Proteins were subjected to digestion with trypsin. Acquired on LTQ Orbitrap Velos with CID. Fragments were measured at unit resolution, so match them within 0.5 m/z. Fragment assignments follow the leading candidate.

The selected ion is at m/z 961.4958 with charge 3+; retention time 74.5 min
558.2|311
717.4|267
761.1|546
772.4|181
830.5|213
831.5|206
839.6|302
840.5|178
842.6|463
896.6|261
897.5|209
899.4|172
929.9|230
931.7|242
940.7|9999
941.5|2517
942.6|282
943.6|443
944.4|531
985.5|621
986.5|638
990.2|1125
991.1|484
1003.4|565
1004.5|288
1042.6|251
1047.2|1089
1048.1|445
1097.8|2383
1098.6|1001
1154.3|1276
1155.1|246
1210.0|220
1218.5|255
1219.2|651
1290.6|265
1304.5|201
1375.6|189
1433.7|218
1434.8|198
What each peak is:
m/z 1433.7: y14
m/z 717.4: y14++
m/z 761.1: y15++
m/z 842.6: y16++
m/z 940.7: y18++
m/z 990.2: y19++
m/z 1047.2: y20++
m/z 1097.8: y21++
m/z 1003.4: b9
m/z 985.5: b9-H2O
m/z 986.5: b9-NH3
m/z 1154.3: y22++ or b22-H2O++
m/z 1004.5: b9 iso1
m/z 1434.8: y14 iso1
Assignment: ELGFEITNVPVYSPDAIAEHAAIQAAR, 0.90
Error: +1.6 ppm
Bonds covered: 7 of 26